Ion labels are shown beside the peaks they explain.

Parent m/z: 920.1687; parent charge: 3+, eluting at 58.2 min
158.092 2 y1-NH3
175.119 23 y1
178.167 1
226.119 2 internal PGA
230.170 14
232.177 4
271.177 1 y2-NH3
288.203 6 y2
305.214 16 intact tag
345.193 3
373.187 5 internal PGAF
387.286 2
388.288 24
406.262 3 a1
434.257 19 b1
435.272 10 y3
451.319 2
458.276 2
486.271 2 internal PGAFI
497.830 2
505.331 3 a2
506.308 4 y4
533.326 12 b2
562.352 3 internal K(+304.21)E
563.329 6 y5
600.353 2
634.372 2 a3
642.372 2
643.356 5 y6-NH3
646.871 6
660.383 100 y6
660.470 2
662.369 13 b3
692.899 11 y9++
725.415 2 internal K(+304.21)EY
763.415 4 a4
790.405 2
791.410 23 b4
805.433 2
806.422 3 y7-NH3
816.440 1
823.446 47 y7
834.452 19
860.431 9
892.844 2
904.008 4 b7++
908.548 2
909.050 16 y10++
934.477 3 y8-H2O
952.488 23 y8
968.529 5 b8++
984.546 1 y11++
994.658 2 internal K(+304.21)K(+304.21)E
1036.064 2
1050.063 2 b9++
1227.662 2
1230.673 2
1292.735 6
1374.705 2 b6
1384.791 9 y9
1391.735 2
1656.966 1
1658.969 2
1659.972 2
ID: (+304.21)-EVEEC(+47.98)K(+304.21)K(+304.21)EYPGAFIR (good)
Formula: C104[13C]21H199N23[15N]6O37S
Mass error: +0.5 ppm
Bond coverage: 14 of 14
Measured neutral mass: 2757.484 Da
Residues the ladder does not order: none

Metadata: The sample was sourced from Arabidopsis thaliana. Experimental condition: material: seedlings; medium: MS solid medium. The proteins had been digested by trypsin. Fragmentation: HCD; instrument: Q Exactive HF.